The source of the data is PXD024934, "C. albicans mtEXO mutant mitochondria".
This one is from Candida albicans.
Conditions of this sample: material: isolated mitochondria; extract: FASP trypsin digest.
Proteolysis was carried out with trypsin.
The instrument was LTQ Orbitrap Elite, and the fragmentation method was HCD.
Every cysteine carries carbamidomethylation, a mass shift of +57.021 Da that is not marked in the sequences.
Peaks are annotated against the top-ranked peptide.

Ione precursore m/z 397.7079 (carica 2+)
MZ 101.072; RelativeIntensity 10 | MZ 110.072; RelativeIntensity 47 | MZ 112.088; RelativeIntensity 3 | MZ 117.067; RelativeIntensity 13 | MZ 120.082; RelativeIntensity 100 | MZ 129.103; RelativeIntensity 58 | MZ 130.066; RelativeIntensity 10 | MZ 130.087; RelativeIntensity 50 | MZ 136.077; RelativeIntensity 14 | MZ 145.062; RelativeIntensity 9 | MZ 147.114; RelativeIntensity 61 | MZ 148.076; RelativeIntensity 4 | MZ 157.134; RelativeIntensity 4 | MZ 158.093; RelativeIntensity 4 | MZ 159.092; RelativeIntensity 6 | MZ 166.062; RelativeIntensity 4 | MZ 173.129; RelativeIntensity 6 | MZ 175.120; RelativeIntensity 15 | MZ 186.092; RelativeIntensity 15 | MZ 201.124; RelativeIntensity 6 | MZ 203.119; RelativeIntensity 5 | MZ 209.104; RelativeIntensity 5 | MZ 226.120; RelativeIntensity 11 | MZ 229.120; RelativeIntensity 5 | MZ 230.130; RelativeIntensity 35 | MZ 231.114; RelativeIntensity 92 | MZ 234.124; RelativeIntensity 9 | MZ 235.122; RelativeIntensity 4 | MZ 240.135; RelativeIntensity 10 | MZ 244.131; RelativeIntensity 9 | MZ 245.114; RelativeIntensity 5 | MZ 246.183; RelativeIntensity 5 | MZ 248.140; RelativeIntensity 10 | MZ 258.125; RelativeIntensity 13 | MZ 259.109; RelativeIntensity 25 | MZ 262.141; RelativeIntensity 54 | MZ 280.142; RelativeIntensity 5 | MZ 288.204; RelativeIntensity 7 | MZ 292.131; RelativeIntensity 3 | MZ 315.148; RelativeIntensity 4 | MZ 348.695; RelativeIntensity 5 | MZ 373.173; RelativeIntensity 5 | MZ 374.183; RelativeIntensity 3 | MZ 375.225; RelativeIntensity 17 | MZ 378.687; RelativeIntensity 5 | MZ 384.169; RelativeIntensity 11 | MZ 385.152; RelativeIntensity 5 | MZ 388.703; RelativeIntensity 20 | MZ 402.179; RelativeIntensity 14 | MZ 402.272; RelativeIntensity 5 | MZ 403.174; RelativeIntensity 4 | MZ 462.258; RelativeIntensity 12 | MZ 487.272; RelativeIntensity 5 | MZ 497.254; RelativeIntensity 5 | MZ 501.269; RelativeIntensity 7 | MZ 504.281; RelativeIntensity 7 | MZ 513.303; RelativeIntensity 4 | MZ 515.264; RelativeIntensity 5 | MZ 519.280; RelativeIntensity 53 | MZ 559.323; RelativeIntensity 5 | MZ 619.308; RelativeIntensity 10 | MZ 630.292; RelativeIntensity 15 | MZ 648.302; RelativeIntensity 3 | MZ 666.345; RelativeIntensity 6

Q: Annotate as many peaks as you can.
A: 120.082: immonium F; 147.114: y1; 129.103: y1-H2O; 262.141: y2; 519.280: y5; 130.087: y1-NH3; 259.109: b2-NH3; 388.703: p-H2O++; 375.225: y3; 630.292: b6-H2O; 402.179: b4-H2O; 258.125: b2-H2O; 117.067: internal-GS-CO; 462.258: y4; 101.072: a1; 248.140: a2; 145.062: internal-GS; 244.131: y2-H2O; 501.269: y5-H2O; 666.345: y6; 173.129: internal-SL-CO; 201.124: internal-SL; 515.264: b5-H2O; 373.173: internal-GSLD; 229.120: internal-LD; 245.114: y2-NH3; 315.148: b3-H2O; 648.302: b6; 292.131: internal-FGS

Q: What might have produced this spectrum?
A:
* QFGSLDK	very high

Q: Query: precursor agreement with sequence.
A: The theoretical m/z is 397.7058, which gives an error of +5.3 ppm.

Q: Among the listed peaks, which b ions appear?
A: b6.

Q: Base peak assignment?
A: Ion immonium F is the peak at m/z 120.082: the immonium ion of phenylalanine.

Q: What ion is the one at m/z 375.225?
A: m/z 375.225, ion y3, the last 3 residues (LDK), charge 1+.